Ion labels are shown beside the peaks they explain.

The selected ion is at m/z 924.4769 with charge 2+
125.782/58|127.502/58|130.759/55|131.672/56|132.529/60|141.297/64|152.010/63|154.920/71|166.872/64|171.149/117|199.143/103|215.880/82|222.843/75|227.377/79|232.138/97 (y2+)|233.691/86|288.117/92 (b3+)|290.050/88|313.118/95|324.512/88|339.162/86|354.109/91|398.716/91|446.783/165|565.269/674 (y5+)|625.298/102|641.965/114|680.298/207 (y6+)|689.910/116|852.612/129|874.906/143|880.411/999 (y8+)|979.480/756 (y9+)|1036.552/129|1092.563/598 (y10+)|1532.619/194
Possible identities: {"DATLNQLLVSLDGFEGR": "90%"}
Modified residues: none
Chemical formula: C80H130N22O28
Share of listed intensity explained: 56%
Cleavages seen: 7 of 16
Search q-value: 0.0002
Neutral mass: 1846.939 Da
Residues the ladder does not order: D1-T3, L4-L7, S10-L11, G13-E15, G16-R17

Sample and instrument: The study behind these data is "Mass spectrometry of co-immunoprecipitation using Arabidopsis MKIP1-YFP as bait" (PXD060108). The specimen is from Arabidopsis thaliana. Sample details: strain: Col-0; extract: anti-YFP co-immunoprecipitate. Proteolytic enzyme: trypsin. Recorded on Q Exactive. The peak lists were processed by MaxQuant, which moves fragments of known charge to their 1+ m/z.